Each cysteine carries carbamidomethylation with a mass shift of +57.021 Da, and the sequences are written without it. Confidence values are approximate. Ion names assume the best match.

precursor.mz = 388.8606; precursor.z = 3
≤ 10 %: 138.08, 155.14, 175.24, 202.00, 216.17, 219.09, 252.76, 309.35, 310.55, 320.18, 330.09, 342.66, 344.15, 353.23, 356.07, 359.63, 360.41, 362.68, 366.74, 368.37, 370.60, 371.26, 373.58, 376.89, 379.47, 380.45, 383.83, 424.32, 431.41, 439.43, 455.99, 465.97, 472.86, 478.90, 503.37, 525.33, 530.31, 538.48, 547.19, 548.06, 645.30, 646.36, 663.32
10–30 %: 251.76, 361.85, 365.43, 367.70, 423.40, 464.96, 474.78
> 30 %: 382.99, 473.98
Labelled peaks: y5^2+ (251.76); y6^2+ +D (309.35); y7^2+ +D (366.74); y8^2+ +L (423.40); y9^2+ +T (473.98); y10^2+ +M(ox) (547.19); y10^3+ (365.43); b2 +AM(ox) (219.09); b3 +T (320.18); b7^2+ (367.70); y9-H2O^2+ (464.96); b6-H2O (645.30); precursor-H2O^3+ (382.99); b6-H2O M+1 (646.36)
Assignment: AM(ox)TLDDAAGKR (firm)
Mods: oxidation on M2; Elemental formula: C46H81N15O18S; Mass error: -0.4 ppm; Share of listed intensity explained: 68%; Bond coverage: 7 of 10; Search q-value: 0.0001; Order not shown by the fragments: A8-R11

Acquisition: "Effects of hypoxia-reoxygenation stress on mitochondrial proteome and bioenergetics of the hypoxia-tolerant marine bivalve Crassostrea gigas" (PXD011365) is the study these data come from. The origin of the sample is Magallana gigas. Recorded for this sample: material: gill mitochondria; extract: phosphoprotein-enriched mitochondrial proteins. The digest was prepared with trypsin. Low-resolution MS/MS; allow 0.5 m/z on fragment masses.